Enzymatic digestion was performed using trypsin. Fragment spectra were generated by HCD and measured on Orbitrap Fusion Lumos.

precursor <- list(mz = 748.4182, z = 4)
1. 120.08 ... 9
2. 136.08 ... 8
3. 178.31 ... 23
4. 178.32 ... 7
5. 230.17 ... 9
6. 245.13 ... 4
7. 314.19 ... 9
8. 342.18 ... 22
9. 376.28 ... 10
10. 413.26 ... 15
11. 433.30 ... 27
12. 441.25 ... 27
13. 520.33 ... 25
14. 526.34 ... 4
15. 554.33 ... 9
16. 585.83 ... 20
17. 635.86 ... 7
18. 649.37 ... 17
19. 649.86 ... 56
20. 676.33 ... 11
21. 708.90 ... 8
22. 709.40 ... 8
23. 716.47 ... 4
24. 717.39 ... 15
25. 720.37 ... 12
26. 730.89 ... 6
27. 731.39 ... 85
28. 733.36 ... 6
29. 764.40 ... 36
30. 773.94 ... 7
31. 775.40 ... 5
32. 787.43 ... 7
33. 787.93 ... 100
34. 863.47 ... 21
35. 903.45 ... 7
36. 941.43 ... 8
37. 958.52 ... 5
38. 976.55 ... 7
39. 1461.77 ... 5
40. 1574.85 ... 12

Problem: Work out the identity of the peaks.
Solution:
mz,ion
376.28,y1 +K[+229.1629]
433.30,y2 +G
520.33,y3 +S
649.37,y4 +E
764.40,y5 +D
863.47,y6 +V
976.55,y7 +I
708.90,y11^2
716.47,b2 +[+229.1629]-K[+229.1629]E
585.83,b7^2
649.86,b8^2 +Q
1461.77,b9 +Y
731.39,b9^2
1574.85,b10 +L
787.93,b10^2
958.52,b13^2 +PPF
245.13,int. PF
342.18,int. PPF
441.25,int. PPFV
554.33,int. PPFVI
120.08,F immonium
136.08,Y immonium
230.17,whole tag
709.40,y11^2 iso1

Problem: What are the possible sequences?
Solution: [+229.1629]-K[+229.1629]EPGANDQYLPPFVIVDESGK[+229.1629]
Assignment confidence: near certain

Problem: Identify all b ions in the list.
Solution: b2, b7, b8, b9, b10 and b13.

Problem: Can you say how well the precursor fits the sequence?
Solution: m/z calculated: 748.4165. Resulting error: +2.3 ppm.

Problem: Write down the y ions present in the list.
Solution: y1, y2, y3, y4, y5, y6, y7 and y11.